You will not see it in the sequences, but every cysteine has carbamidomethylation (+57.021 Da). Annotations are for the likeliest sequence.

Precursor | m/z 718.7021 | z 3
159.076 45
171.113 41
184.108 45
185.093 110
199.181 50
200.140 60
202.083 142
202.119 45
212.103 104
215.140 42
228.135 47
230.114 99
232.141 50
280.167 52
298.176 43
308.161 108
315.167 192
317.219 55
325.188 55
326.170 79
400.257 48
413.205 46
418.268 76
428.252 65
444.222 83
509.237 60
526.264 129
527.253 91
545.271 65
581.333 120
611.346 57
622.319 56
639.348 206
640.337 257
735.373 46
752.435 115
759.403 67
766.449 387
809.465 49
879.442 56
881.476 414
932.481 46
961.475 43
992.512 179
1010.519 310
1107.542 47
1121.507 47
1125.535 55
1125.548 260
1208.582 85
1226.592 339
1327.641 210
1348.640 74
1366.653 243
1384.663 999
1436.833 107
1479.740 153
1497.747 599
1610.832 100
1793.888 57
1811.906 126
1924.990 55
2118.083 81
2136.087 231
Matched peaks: 317.219 is y3 +GLK | 418.268 is y4 +T | 581.333 is y5 +Y | 766.449 is y7 +GK | 881.476 is y8 +N(deam) | 1010.519 is y9 +E | 1125.548 is y10 +D | 1226.592 is y11 +T | 1327.641 is y12 +T | 1384.663 is y13 +G | 1497.747 is y14 +I | 1610.832 is y15 +I | 1811.906 is y17 +SN | 1924.990 is y18 +I | 230.114 is b2 +QT | 400.257 is y4-H2O | 992.512 is y9-H2O | 1107.542 is y10-H2O | 1208.582 is y11-H2O | 1366.653 is y13-H2O | 1479.740 is y14-H2O | 1793.888 is y17-H2O | 212.103 is b2-H2O | 325.188 is b3-H2O | 326.170 is b3-NH3 | 413.205 is b4-NH3 | 526.264 is b5-H2O | 527.253 is b5-NH3 | 639.348 is b6-H2O | 640.337 is b6-NH3 | 752.435 is b7-H2O | 202.119 is a2 | 159.076 is internal-GT | 171.113 is internal-IG | 200.140 is internal-NI-CO | 202.083 is internal-SN | 215.140 is internal-TI | 228.135 is internal-NI | 315.167 is internal-ISN | 428.252 is internal-ISNI
Best hit: QTISNIIGTTDEN(deam)GKYTGLK [0.99]
Modified residues: deamidation on N13; Theoretical neutral mass: 2153.0852 Da; Mass error: -0.3 ppm; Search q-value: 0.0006; From protein: Phage tail sheath protein (HWQ14_08380, A0A7H8UCX9); Residues: 102-121; Order not fixed by the main ion series: Q1-T2, S4-N5, G14-K15, G18-K20

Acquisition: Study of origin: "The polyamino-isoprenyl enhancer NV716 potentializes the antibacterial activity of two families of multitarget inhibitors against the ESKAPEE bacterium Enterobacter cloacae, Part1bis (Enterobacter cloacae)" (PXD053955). Sample origin: Enterobacter cloacae. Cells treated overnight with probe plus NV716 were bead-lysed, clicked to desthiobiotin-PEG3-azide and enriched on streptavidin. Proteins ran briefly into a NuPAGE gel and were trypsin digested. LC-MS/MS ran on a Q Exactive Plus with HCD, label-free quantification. Sample details: strain: ATCC 23355; material: cell lysate; extract: streptavidin enrichment of click-labelled proteins. For digestion, trypsin was used. Data were collected on Q Exactive Plus. Peaks come from MaxQuant's processed lists, in which most multiply charged fragments are given as 1+.